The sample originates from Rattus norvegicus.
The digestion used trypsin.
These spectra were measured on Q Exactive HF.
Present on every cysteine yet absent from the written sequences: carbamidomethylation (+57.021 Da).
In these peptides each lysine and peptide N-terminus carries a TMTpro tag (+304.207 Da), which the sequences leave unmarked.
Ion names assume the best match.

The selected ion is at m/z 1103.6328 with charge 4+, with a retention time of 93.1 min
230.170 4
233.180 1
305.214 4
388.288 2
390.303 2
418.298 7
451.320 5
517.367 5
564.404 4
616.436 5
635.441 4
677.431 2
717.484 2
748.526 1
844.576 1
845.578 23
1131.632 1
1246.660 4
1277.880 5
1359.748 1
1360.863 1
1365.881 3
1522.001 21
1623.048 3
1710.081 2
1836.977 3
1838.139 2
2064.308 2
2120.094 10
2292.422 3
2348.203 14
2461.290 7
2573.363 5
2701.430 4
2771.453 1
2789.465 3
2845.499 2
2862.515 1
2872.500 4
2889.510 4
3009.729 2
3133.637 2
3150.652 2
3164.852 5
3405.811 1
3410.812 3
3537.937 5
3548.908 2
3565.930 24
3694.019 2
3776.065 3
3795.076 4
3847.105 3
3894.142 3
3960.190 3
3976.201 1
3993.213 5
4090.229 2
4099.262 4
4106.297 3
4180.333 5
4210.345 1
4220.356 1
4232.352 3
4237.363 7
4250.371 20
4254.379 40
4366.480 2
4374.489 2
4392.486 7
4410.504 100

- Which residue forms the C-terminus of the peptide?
  K, that is, lysine.

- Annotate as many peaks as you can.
  845.578 y5; 1522.001 y8; 2348.203 b19; 2120.094 b17; 418.298 b1; 2461.290 b20; 451.320 y1; 517.367 b2; 616.436 b3; 1277.880 y6; 1246.660 b9; 2872.500 b24-H2O; 564.404 y2; 635.441 y3; 305.214 intact tag; 1836.977 b14; 1623.048 y9; 2292.422 y15; 2789.465 b23; 2064.308 y13; 717.484 b4; 1710.081 y10; 1838.139 y11; 677.431 internal PFK; 390.303 a1; 3548.908 b27-H2O; 2771.453 b23-H2O; 1131.632 b8; 1359.748 b10; 748.526 y4; 3976.201 y31-H2O

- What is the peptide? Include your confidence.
  IVVTGNNEDISFSRPADLDLIQSTPFKPLALK
Confidence in the match: 99%

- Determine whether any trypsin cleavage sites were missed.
  Zero missed sites.

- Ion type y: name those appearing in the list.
  y1, y2, y3, y4, y5, y6, y8, y9, y10, y11, y13 and y15.

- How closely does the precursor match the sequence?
  With a calculated m/z of 1103.6319, the error comes to +0.8 ppm.